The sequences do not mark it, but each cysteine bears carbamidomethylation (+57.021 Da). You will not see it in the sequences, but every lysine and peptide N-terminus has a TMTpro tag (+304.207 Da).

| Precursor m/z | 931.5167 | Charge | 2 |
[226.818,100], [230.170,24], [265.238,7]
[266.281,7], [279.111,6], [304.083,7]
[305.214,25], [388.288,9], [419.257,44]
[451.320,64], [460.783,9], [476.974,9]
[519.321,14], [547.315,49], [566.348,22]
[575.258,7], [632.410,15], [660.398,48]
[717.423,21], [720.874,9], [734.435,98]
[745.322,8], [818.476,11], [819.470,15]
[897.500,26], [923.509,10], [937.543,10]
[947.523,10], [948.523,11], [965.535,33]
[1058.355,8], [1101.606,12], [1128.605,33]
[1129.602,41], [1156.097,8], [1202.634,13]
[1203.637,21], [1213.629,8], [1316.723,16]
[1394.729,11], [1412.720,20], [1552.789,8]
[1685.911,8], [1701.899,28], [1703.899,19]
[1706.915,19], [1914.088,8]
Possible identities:
1) NQIGTFYPADK (confidence 99%)
Modifications: only the fixed ones
Formula: C73[13C]14H134N16[15N]4O24
Theoretical neutral mass: 1861.0231 Da
Bond coverage: 9 of 10
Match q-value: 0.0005
Source protein: 3-dehydroquinate synthetase (aroB, Q6MHP3)
Protein positions: 136-146
Taxon: Bdellovibrio bacteriovorus
Order taken from the database: P8-A9
Labelled peaks: {"734.435": "y(4)", "451.320": "y(1)", "547.315": "b(2)", "660.398": "b(3)", "419.257": "b(1)", "1129.602": "b(7) isotope", "1128.605": "b(7)", "965.535": "b(6)", "897.500": "y(5)", "305.214": "cleaved tag", "566.348": "y(2)", "717.423": "b(4)", "632.410": "a(3)", "519.321": "a(2)", "1202.634": "y(8)", "818.476": "b(5)", "948.523": "b(6)-H2O isotope", "937.543": "a(6)", "947.523": "b(6)-H2O"}

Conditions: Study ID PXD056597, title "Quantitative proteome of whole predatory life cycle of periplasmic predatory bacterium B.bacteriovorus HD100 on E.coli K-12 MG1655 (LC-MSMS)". Derived from Bdellovibrio bacteriovorus HD100. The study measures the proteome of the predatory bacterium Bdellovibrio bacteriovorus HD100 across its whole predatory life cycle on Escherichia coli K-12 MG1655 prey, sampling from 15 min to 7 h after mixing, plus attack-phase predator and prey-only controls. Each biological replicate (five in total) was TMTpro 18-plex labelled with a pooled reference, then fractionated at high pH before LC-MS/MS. Sample details: strain: HD100 and K-12 MG1655; material: cell pellet; genotype: wild type; medium: Ca/HEPES buffer. Digestion enzyme: trypsin. Mass spectrometer: Orbitrap Fusion Lumos.